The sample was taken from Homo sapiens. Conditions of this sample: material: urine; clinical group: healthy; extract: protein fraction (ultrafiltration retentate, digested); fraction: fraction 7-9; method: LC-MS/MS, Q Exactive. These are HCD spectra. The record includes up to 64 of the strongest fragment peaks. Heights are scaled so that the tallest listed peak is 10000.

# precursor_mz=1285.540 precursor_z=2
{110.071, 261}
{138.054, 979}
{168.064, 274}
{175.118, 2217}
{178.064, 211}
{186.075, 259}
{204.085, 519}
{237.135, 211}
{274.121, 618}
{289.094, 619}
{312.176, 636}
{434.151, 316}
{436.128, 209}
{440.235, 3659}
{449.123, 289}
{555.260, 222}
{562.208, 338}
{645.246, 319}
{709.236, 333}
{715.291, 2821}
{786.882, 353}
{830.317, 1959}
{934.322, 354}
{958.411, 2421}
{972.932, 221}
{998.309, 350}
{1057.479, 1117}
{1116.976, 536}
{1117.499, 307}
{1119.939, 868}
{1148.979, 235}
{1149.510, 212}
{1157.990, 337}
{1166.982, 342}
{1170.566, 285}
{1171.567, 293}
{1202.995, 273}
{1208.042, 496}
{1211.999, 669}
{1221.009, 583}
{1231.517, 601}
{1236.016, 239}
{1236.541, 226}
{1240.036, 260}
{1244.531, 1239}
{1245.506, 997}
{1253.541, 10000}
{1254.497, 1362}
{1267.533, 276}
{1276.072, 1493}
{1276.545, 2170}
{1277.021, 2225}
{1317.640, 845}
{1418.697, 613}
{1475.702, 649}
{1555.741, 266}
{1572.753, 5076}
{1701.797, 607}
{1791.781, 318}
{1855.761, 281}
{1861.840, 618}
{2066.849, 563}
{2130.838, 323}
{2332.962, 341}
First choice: LC(cam)C(cam)QM(ox)C(cam)EPGTFLVKDC(cam)DQHR
ID confidence: very strong
Elemental formula: C103H164N32O35S5
Calculated mass: 2569.0640 Da
Bond coverage: 17 of 19
Taxon: Homo sapiens
Measured neutral mass: 2569.065 Da
Order taken from the database: L1-C2, G9-T10
Peaks accounted for: 110.071 (immonium H); 175.118 (y1); 274.121 (b2); 289.094 (int. C(cam)Q); 312.176 (y2); 434.151 (b3); 436.128 (int. C(cam)QM(ox)); 440.235 (y3); 449.123 (int. C(cam)C(cam)Q); 555.260 (y4); 562.208 (b4); 645.246 (b5-CH4SO); 709.236 (b5); 715.291 (y5); 786.882 (y13^2); 830.317 (y6); 934.322 (b7-CH4SO); 958.411 (y7); 998.309 (b7); 1057.479 (y8); 1116.976 (y18-CH4SO^2); 1148.979 (y18^2); 1170.566 (y9); 1171.567 (y9 isotope); 1253.541 (precursor-CH4SO^2); 1277.021 (precursor-NH3^2); 1317.640 (y10); 1475.702 (y12); 1555.741 (y13-NH3); 1572.753 (y13); 1701.797 (y14); 1791.781 (b15-CH4SO); 1855.761 (b15); 1861.840 (y15); 2130.838 (b17)